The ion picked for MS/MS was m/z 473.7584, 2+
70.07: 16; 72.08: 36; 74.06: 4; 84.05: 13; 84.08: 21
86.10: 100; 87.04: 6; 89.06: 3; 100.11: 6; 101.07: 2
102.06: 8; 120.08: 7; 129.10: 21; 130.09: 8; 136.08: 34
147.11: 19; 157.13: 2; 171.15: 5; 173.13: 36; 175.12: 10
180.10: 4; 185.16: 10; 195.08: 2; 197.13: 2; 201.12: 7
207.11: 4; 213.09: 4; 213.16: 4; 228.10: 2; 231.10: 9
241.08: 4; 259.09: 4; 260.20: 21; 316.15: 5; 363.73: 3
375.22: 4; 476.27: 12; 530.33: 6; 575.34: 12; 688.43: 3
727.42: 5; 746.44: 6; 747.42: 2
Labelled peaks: 147.11 (y1), 260.20 (y2), 375.22 (y3), 476.27 (y4), 575.34 (y5), 688.43 (y6), 259.09 (b2), 129.10 (y1-H2O), 130.09 (y1-NH3), 241.08 (b2-H2O), 102.06 (a1), 231.10 (a2), 173.13 (internal-VT-CO), 185.16 (internal-IV-CO), 201.12 (internal-VT), 213.16 (internal-IV), 316.15 (internal-VTD), 72.08 (imm V), 74.06 (imm T), 84.05 (imm E-H2O), 84.08 (imm K-NH3), 86.10 (imm L/I)
Proposed sequence: EEIVTDLK, 99%
Modifications: none; Intensity explained: 73%; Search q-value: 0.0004; From protein: Cation-transporting ATPase (LMXM_07_1050, E9ALC3); Position in protein: 832-839; Species: Leishmania mexicana; Order taken from the database: none

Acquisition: The specimen is from Leishmania mexicana MHOM/GT/2001/U1103. Experimental condition: run type: fraction series; time: promastigote stage; material: deflagellated cell bodies; extract: detergent-soluble (1% octylglucoside supernatant); fraction: gel slice 3. Digestion protease: trypsin. Mass spectrometer used: Q Exactive.